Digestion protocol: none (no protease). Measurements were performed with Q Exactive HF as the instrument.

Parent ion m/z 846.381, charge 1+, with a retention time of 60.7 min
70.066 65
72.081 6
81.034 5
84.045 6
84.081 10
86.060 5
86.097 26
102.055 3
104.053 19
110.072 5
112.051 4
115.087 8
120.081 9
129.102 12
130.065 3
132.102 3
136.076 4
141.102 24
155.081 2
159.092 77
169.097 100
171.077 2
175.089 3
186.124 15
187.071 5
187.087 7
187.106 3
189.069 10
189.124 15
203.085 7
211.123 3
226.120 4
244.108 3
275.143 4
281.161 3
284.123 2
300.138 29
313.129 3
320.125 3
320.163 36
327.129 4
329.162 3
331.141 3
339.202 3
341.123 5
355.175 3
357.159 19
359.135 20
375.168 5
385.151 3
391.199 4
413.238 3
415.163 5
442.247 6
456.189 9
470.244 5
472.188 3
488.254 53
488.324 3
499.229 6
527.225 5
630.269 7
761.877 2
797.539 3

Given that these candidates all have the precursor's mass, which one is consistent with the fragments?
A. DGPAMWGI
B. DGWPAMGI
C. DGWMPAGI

B - DGWPAMGI. The b and y ions that match come to 3 for A, 8 for B and 4 for C.

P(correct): 98%
Identified fragments:
mz,ion
70.066,imm. P
86.097,imm. L/I
104.053,imm. M
132.102,y1
141.102,int PA-CO
159.092,imm. W
169.097,int PA
175.089,int AM-CO
189.069,int MG
189.124,y2
203.085,int AM
244.108,int GW
300.138,int PAM
320.163,y3
331.141,a3
355.175,int WPA
357.159,int PAMG
359.135,b3
391.199,y4
456.189,b4
488.254,y5
499.229,a5
527.225,b5